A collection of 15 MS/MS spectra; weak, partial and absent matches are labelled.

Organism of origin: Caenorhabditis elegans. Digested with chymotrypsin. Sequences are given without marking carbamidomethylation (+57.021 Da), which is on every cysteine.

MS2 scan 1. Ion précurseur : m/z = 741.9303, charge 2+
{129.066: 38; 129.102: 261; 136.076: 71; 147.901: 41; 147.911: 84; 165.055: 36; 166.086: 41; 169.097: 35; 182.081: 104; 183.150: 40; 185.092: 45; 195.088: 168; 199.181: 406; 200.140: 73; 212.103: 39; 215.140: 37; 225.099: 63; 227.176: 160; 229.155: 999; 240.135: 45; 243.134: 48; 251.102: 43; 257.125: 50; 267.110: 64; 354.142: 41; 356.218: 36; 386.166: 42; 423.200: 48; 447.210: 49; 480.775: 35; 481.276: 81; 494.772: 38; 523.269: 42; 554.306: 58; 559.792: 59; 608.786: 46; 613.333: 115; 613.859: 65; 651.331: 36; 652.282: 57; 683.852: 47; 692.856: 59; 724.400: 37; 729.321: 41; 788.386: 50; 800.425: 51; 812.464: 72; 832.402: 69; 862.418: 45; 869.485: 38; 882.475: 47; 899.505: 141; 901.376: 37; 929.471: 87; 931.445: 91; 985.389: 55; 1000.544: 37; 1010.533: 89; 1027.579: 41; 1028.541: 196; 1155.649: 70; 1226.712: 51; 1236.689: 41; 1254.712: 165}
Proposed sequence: LIESAKKEGAQVPL
P(correct): 90%
Alternatives: none
Chemical formula: C66H115N17O21; Precursor error: +0.5 ppm; Species: Caenorhabditis elegans; Order not fixed by the main ion series: S4-A10, Q11-V12, P13-L14
Assigned peaks: y(2) 229.16; b(2) 227.18; b(3) 356.22; b(10) 1027.58; b(12) 1254.71; b(12)-18 1236.69; a(2) 199.18; a(12) 1226.71; internal-GAQ 257.13; internal-EGAQ 386.17

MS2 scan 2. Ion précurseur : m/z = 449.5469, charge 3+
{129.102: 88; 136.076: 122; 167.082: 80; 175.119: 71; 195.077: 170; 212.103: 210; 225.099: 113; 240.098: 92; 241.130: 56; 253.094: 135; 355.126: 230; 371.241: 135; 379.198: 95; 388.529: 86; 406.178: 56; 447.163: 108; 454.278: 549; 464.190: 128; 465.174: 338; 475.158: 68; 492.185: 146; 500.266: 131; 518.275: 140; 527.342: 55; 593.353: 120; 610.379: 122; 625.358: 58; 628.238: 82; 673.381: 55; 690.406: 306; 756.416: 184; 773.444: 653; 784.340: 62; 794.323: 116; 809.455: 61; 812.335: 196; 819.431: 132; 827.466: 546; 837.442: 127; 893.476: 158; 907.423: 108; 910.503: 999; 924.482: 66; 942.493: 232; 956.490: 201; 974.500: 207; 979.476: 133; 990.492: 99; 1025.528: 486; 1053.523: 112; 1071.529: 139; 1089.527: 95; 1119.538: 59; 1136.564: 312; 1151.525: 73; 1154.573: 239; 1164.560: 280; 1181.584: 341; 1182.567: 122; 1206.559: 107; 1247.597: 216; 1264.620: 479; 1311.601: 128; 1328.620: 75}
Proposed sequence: QEDHYRPVRM[+15.9949]
P(correct): 99%
Alternatives: none
Chemical formula: C56H87N19O18S; Precursor error: -0.6 ppm; Species: Caenorhabditis elegans; Order not fixed by the main ion series: Q1-E2, Y5-R6, P7-R9
Assigned peaks: y(4) 518.28; y(6) 837.44; y(7) 974.50; y(8) 1089.53; b(9) 1181.58; y(4)-64 454.28; y(4)-18 500.27; y(5)-64 610.38; y(6)-64 773.44; y(7)-64 910.50; y(8)-64 1025.53; y(9)-64 1154.57; b(2)-18 240.10; b(3)-18 355.13; b(4)-18 492.19; b(6)-17 812.34; b(6)-18(2+) 406.18; b(9)-17 1164.56; Imm-Y 136.08

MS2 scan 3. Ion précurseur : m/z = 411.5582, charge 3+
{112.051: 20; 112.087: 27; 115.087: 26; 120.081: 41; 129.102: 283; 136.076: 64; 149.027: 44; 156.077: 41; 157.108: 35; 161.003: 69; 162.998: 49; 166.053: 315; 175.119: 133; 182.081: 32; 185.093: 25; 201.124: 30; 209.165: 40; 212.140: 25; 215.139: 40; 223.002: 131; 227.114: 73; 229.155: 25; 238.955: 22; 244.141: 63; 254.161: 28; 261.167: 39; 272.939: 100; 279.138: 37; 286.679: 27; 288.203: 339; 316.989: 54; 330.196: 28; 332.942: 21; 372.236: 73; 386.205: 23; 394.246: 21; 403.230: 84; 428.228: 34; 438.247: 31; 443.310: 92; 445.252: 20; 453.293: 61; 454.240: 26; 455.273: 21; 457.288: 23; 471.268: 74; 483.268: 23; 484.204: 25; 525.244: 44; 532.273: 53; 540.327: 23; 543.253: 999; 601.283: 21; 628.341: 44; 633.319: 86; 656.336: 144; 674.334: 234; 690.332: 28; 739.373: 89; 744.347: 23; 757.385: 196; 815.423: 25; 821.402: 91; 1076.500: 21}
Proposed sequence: SRKVETEDLR
P(correct): 99%
Alternatives: none
Chemical formula: C50H89N17O19; Precursor error: +0.6 ppm; Species: Caenorhabditis elegans; Order not fixed by the main ion series: S1-R2, V4-E5
Assigned peaks: y(1) 175.12; y(2) 288.20; y(3) 403.23; y(4) 532.27; y(5) 633.32; b(2) 244.14; b(3) 372.24; y(1)-18 157.11; y(3)-17 386.21; y(6)-18 744.35; b(2)-17 227.11; b(4)-18 453.29; Imm-R-17 112.09

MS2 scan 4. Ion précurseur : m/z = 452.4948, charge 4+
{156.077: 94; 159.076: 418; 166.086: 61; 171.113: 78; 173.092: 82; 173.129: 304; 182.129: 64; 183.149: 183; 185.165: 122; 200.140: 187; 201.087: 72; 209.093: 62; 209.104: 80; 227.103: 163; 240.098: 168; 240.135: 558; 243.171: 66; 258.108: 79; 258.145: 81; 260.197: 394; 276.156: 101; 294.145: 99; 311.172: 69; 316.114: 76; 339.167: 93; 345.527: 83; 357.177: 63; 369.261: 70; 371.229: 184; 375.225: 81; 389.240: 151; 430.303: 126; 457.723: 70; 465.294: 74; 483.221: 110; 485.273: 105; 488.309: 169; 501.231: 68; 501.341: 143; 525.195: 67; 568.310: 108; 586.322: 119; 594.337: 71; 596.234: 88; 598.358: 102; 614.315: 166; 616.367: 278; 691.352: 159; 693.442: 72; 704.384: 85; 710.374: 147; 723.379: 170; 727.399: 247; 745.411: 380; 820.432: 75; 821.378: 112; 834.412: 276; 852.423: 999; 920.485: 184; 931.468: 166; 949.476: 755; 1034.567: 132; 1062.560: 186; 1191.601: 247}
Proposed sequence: KKAHEEEPIEQVEKL
P(correct): 99%
Alternatives: none
Chemical formula: C79H131N21O27; Precursor error: -1.2 ppm; Species: Caenorhabditis elegans; Order not fixed by the main ion series: K1-H4, K14-L15
Assigned peaks: y(2) 260.20; y(3) 389.24; y(4) 488.31; y(5) 616.37; y(6) 745.41; b(4) 465.29; b(5) 594.34; b(6) 723.38; b(7) 852.42; b(8) 949.48; b(9) 1062.56; b(10) 1191.60; y(2)-17 243.17; y(3)-18 371.23; y(5)-18 598.36; y(6)-18 727.40; b(7)-18 834.41; b(8)-18 931.47; a(9) 1034.57; internal-KA 200.14; internal-EP-18 209.09; internal-AH 209.10; internal-EP 227.10; internal-EQ-18 240.10; internal-EK-18 240.14; internal-EQ 258.11; internal-EK 258.15; internal-EQV-18 339.17; internal-EQV 357.18; internal-QVEK 485.27; internal-HEEE 525.20

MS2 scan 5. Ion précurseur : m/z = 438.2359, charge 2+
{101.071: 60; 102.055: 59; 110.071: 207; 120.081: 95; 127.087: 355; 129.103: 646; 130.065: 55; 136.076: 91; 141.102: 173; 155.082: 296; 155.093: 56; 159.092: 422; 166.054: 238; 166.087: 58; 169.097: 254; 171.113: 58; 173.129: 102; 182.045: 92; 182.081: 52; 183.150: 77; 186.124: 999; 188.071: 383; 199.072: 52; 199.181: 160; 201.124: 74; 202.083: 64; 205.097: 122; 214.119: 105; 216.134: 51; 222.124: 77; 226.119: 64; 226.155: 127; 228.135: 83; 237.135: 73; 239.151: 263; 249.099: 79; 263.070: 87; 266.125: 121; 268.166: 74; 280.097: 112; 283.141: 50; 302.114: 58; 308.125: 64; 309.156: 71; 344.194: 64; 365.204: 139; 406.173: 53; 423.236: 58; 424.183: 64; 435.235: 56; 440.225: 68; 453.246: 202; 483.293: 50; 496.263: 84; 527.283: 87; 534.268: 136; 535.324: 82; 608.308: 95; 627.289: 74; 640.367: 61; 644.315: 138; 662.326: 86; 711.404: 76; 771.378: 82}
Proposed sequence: GPIKSINM[+15.9949]
P(correct): 75%
Alternatives: none
Assigned peaks: y(1) 166.05; y(2) 280.10; y(5) 608.31; b(2) 155.08; b(3) 268.17; b(5) 483.29; y(1)-64 102.06; y(2)-17 263.07; a(2) 127.09

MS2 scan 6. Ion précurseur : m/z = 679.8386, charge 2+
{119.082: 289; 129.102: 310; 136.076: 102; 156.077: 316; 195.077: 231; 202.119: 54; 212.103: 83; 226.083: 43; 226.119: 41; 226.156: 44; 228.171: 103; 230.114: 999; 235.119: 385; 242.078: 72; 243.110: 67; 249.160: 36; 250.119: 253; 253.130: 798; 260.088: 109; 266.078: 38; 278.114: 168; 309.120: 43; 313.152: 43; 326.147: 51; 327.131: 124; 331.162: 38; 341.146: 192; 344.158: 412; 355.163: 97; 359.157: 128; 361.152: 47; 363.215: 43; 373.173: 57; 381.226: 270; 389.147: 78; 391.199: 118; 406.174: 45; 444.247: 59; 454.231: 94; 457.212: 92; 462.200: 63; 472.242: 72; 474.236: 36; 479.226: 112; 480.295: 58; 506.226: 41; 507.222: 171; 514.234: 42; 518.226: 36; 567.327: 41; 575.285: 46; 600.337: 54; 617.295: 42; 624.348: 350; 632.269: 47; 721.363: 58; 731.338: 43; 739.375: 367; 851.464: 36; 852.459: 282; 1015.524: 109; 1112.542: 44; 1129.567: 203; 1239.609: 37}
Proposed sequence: TQNYLDGSVKPH
P(correct): 99%
Alternatives: none
Chemical formula: C59H91N17O20; Precursor error: +0.0 ppm; Species: Caenorhabditis elegans; Order not fixed by the main ion series: T1-Q2
Assigned peaks: y(1) 156.08; y(2) 253.13; y(3) 381.23; y(4) 480.30; y(5) 567.33; y(6) 624.35; y(7) 739.38; y(8) 852.46; y(9) 1015.52; y(10) 1129.57; b(2) 230.11; b(3) 344.16; b(4) 507.22; y(2)-18 235.12; y(3)-18 363.22; y(7)-18 721.36; y(10)-17 1112.54; y(11)-18 1239.61; b(2)-18 212.10; b(3)-18 326.15; b(3)-17 327.13; a(2) 202.12; a(4) 479.23; internal-KP 226.16; internal-VK 228.17; internal-DGS-18 242.08; internal-QN 243.11; internal-NY-28 250.12; internal-DGS 260.09; internal-NY 278.11; internal-DGSV 359.16; internal-LDGS 373.17; internal-NYL 391.20; internal-QNY 406.17; internal-NYLD 506.23; Imm-Y 136.08

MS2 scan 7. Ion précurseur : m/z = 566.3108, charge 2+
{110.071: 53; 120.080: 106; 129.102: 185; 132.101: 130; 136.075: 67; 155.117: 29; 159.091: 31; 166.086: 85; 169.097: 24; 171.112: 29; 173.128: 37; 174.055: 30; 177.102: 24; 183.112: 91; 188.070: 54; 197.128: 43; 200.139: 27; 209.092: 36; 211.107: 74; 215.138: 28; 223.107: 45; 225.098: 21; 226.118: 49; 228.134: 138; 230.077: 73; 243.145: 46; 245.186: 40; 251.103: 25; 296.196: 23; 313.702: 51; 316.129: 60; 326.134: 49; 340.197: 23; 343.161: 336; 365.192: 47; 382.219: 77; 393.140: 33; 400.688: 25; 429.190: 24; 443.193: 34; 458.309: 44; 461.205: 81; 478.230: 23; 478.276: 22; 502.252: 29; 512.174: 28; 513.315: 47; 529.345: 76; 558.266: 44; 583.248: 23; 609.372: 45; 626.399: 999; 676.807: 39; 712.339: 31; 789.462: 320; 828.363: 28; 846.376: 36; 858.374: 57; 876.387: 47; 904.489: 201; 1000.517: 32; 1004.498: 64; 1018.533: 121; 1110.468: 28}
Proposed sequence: INDYPAGRLL
P(correct): 99%
Alternatives: none
Chemical formula: C51H82N14O15; Precursor error: -1.2 ppm; Species: Caenorhabditis elegans; Order not fixed by the main ion series: G7-R8
Assigned peaks: y(1) 132.10; y(2) 245.19; y(4) 458.31; y(5) 529.35; y(6) 626.40; y(6)(2+) 313.70; y(7) 789.46; y(8) 904.49; y(9) 1018.53; b(2) 228.13; b(3) 343.16; b(9) 1000.52; y(6)-17 609.37; b(2)-17 211.11; b(3)-17 326.13; a(2) 200.14; internal-PA 169.10; internal-PAG 226.12; internal-ND 230.08; internal-PAGR 382.22; internal-NDY 393.14; Imm-Y 136.08

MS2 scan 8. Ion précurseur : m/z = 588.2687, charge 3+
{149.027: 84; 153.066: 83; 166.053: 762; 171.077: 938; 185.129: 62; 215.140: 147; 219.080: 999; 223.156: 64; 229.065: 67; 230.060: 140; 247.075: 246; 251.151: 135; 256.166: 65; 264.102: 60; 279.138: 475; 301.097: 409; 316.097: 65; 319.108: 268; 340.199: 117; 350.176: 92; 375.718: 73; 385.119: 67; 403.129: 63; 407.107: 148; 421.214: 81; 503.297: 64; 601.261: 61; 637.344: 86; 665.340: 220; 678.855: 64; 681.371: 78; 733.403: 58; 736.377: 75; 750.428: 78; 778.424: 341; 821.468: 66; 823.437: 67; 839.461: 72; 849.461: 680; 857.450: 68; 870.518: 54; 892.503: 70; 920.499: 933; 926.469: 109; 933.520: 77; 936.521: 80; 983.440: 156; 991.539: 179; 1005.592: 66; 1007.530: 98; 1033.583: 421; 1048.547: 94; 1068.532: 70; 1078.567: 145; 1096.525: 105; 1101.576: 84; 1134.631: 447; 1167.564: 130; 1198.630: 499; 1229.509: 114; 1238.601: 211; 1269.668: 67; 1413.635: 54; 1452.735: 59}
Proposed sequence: DMCSAPGGKTSHIAALM[+15.9949]
P(correct): 99%
Alternatives: none
Chemical formula: C71H119N21O25S3; Precursor error: -0.3 ppm; Species: Caenorhabditis elegans; Order not fixed by the main ion series: D1-M2, G7-H12
Assigned peaks: y(1) 166.05; y(2) 279.14; y(3) 350.18; y(4) 421.21; y(11) 1101.58; y(12) 1198.63; y(13) 1269.67; y(14)(2+) 678.86; b(2) 247.08; b(3) 407.11; b(12) 1229.51; b(14) 1413.64; y(2)-64 215.14; y(12)-64 1134.63; y(15)-64 1452.74; b(2)-18 229.07; a(2) 219.08; internal-IAA 256.17; internal-CSA-18 301.10; internal-CSA 319.11; internal-PGGK 340.20

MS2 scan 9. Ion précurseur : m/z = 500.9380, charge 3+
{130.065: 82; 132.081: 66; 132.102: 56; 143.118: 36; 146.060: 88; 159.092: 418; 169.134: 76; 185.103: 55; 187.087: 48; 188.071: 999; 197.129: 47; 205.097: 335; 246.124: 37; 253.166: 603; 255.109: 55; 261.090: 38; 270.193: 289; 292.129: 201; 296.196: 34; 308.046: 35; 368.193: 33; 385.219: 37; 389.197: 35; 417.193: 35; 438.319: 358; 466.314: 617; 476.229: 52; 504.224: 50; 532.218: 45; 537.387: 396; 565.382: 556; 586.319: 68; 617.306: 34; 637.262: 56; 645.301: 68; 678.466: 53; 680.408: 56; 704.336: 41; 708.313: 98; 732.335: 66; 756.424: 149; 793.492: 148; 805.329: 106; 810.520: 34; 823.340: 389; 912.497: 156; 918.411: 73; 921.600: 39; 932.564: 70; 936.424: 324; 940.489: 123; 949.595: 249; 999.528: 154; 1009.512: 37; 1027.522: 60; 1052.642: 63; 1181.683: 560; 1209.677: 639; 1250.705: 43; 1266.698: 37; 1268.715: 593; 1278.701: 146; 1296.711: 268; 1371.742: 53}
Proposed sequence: IRPVVIDRMESW
P(correct): 99%
Alternatives: none
Chemical formula: C67H109N19O18S; Precursor error: +0.2 ppm; Species: Caenorhabditis elegans; Order not fixed by the main ion series: I1-R2, P3-V4, M9-E10
Assigned peaks: y(1) 205.10; y(2) 292.13; y(5) 708.31; y(6) 823.34; y(7) 936.42; b(2) 270.19; b(4) 466.31; b(5) 565.38; b(6) 678.47; b(7) 793.49; b(8) 949.60; b(10) 1209.68; b(11) 1296.71; y(1)-18 187.09; y(6)-18 805.33; y(7)-18 918.41; b(2)-17 253.17; b(8)-17 932.56; b(11)-18 1278.70; a(4) 438.32; a(5) 537.39; a(8) 921.60; a(10) 1181.68; a(11) 1268.72; internal-PV-28 169.13; internal-PV 197.13; internal-ME 261.09; internal-PVV 296.20; internal-IDR 385.22; internal-RME 417.19; internal-RMES 504.22; internal-DRME 532.22; internal-PVVIDR 680.41; Imm-W 159.09

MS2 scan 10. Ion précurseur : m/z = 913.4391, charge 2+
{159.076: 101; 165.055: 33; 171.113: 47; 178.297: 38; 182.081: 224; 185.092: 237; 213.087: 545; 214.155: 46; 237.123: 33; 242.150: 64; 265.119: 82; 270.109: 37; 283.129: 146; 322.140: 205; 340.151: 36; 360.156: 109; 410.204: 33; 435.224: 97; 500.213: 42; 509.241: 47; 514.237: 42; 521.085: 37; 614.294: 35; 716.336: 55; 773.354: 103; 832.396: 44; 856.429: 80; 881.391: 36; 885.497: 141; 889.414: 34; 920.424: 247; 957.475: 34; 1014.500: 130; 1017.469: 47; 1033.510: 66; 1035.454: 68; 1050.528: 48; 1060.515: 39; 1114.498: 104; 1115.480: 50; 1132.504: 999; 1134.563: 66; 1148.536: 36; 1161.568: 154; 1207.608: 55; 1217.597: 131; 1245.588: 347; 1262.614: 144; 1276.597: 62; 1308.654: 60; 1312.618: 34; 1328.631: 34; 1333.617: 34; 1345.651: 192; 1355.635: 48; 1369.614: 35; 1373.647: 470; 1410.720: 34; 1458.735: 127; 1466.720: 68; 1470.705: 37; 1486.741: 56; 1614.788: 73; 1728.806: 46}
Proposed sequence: PDFGTTGRGQDLQIGTY
P(correct): 99%
Alternatives: none
Chemical formula: C79H120N22O28; Precursor error: -0.3 ppm; Species: Caenorhabditis elegans; Order not fixed by the main ion series: G4-T5, G7-R8
Assigned peaks: y(1) 182.08; y(2) 283.13; y(3) 340.15; y(11) 1207.61; y(12) 1308.65; y(14) 1466.72; y(16) 1728.81; b(2) 213.09; b(3) 360.16; b(8) 832.40; b(9) 889.41; b(10) 1017.47; b(10)(2+) 509.24; b(11) 1132.50; b(12) 1245.59; b(13) 1373.65; b(14) 1486.74; y(2)-18 265.12; y(3)-18 322.14; y(4)-18 435.22; b(5)-18 500.21; b(11)-18 1114.50; b(11)-17 1115.48; b(12)-18(2+) 614.29; b(13)-18 1355.64; a(2) 185.09; a(12) 1217.60; a(13) 1345.65; a(14) 1458.74; internal-GT 159.08; internal-IG 171.11; internal-LQ-28 214.16; internal-LQ 242.15

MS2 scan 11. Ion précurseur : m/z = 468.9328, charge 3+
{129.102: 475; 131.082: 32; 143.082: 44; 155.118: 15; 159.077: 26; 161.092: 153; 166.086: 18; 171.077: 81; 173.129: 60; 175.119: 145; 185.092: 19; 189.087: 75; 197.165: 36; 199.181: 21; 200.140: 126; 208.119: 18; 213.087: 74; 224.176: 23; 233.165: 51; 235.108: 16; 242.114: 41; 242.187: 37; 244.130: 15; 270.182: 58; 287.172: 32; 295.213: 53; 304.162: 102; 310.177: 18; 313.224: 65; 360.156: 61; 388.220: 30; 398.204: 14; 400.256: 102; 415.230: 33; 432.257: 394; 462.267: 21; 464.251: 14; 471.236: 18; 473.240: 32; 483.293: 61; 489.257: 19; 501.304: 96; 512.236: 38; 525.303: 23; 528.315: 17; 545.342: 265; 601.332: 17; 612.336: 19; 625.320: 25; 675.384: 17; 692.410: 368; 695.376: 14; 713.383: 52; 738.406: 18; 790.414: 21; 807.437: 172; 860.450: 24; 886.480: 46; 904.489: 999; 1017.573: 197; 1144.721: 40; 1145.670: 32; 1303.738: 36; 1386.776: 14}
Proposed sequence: TSAKLPDFLKER
P(correct): 99%
Alternatives: none
Chemical formula: C63H105N17O19; Precursor error: -0.5 ppm; Species: Caenorhabditis elegans; Order not fixed by the main ion series: none
Assigned peaks: y(1) 175.12; y(2) 304.16; y(3) 432.26; y(4) 545.34; y(5) 692.41; y(6) 807.44; y(7) 904.49; y(8) 1017.57; y(9) 1145.67; y(11) 1303.74; b(2) 189.09; b(4) 388.22; b(5) 501.30; b(7) 713.38; b(8) 860.45; y(3)-17 415.23; y(3)-17(2+) 208.12; y(4)-17 528.32; y(5)-17 675.38; y(6)-17 790.41; y(7)-18 886.48; b(2)-18 171.08; b(3)-18 242.11; b(5)-18 483.29; b(7)-18 695.38; a(2) 161.09; internal-SA-28 131.08; internal-SA 159.08; internal-PD-28 185.09; internal-AK 200.14; internal-PD 213.09; internal-KL 242.19; internal-SAK 287.17; internal-AKL 313.22; internal-PDF 360.16; internal-SAKL 400.26; internal-LPDF 473.24; internal-PDFLK 601.33

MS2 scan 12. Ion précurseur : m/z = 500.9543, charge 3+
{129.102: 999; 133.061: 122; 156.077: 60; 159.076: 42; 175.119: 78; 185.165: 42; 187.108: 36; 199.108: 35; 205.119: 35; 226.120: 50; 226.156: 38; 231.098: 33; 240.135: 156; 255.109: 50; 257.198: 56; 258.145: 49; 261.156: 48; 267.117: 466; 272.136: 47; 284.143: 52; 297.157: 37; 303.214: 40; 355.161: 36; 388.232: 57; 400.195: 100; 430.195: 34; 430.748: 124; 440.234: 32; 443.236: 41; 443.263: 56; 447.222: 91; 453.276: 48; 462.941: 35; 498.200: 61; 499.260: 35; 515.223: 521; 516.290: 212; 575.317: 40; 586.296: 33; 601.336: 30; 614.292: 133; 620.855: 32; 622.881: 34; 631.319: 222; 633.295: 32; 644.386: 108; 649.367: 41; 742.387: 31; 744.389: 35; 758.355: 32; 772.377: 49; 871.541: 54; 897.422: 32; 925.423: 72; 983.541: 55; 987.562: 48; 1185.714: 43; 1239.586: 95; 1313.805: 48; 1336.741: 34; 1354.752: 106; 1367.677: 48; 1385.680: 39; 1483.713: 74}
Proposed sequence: AGEKKTEIKQVRN
P(correct): 90%
Alternatives: none
Chemical formula: C63H113N21O21; Precursor error: -0.6 ppm; Species: Caenorhabditis elegans; Order not fixed by the main ion series: A1-K5, T6-E7, V11-R12
Assigned peaks: y(1) 133.06; y(3) 388.23; y(4) 516.29; y(5) 644.39; y(8) 987.56; b(7) 744.39; y(2)-17 272.14; y(4)-17 499.26

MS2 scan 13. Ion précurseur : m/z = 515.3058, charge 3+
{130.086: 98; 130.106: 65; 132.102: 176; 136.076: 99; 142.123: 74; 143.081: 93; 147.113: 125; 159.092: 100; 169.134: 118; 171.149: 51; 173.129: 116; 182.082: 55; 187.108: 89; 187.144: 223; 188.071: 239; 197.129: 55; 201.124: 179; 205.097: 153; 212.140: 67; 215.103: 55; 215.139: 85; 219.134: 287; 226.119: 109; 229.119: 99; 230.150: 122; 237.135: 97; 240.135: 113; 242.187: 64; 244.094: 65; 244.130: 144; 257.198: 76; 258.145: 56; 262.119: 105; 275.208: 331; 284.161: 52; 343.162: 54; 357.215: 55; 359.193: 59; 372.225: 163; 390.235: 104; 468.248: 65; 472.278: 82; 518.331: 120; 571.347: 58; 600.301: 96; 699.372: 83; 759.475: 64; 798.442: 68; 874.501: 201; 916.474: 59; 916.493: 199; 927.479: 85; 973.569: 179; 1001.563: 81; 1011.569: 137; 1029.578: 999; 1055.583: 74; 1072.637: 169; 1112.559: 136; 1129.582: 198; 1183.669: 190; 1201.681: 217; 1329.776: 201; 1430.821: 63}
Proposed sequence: LTKEVVDQLKDKK
P(correct): 99%
Alternatives: none
Chemical formula: C68H122N18O22; Precursor error: -1.6 ppm; Species: Caenorhabditis elegans; Order not fixed by the main ion series: Q8-L9
Assigned peaks: y(1) 147.11; y(2) 275.21; y(3) 390.24; y(4) 518.33; y(6) 759.48; y(7) 874.50; y(8) 973.57; y(9) 1072.64; y(10) 1201.68; y(11) 1329.78; y(12) 1430.82; b(2) 215.14; b(4) 472.28; b(5) 571.35; y(1)-17 130.09; y(2)-18 257.20; y(3)-18 372.23; y(3)-17(2+) 187.11; y(10)-18 1183.67; b(2)-18 197.13; a(2) 187.14; internal-VDQ 343.16; internal-KEV 357.22; internal-TKE 359.19

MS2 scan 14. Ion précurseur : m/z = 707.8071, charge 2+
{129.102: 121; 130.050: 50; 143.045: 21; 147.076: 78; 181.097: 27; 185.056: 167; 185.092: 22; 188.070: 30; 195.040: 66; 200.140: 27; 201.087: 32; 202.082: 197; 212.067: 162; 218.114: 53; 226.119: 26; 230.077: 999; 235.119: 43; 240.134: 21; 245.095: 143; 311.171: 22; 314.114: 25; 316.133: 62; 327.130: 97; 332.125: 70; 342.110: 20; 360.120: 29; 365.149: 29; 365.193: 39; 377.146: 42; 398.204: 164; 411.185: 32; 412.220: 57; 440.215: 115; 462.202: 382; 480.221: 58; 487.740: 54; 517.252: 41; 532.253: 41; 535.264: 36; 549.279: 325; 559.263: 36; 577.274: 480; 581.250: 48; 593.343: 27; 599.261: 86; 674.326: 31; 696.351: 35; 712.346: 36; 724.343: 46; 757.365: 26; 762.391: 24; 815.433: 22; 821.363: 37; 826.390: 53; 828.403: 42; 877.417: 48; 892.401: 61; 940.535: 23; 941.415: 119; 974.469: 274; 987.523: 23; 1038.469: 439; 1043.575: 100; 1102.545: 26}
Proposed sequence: DNFPDNLHPM[+15.9949]AQ
P(correct): 99%
Alternatives: none
Chemical formula: C60H87N17O21S; Precursor error: +0.9 ppm; Species: Caenorhabditis elegans; Order not fixed by the main ion series: D1-N2
Assigned peaks: y(1) 147.08; y(2) 218.11; y(3) 365.15; y(4) 462.20; y(5) 599.26; y(6) 712.35; y(7) 826.39; y(8) 941.42; y(9) 1038.47; b(2) 230.08; b(3) 377.15; y(1)-17 130.05; y(2)-17 201.09; y(4)-64 398.20; y(5)-64 535.26; y(7)-64 762.39; y(8)-64 877.42; y(9)-64 974.47; b(2)-18 212.07; b(3)-17 360.12; a(2) 202.08; internal-HP 235.12; internal-PM[+15.9949] 245.10; internal-PM[+15.9949]A 316.13; internal-PDN 327.13; internal-NLH 365.19; internal-PDNL 440.22; internal-DNLH 480.22; internal-PDNLH 577.27; internal-PDNLHP 674.33

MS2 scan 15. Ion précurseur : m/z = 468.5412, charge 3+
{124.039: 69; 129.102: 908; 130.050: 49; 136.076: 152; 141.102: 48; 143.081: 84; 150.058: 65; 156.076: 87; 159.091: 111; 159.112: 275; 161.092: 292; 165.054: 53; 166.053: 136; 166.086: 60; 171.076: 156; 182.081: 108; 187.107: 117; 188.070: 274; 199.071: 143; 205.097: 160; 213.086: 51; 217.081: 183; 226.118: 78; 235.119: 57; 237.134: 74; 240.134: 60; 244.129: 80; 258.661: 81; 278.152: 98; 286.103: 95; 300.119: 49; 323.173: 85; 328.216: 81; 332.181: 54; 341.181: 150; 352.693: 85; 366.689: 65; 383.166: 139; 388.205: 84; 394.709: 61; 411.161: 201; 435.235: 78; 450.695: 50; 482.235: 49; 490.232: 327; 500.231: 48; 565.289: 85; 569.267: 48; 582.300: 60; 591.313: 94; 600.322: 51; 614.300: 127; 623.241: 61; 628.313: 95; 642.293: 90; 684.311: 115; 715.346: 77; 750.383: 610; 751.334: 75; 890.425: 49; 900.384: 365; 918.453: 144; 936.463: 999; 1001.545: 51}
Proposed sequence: TSESVSEGHPDKM
P(correct): 99%
Alternatives: none
Chemical formula: C56H90N16O24S; Precursor error: -1.2 ppm; Order not fixed by the main ion series: T1-S4, S6-E7, G8-H9, P10-D11
Assigned peaks: y(1) 150.06; y(2) 278.15; y(4) 490.23; y(6) 684.31; y(8) 900.38; y(8)(2+) 450.70; y(9)(2+) 500.23; b(2)-18 171.08; b(3)-18 300.12; a(2) 161.09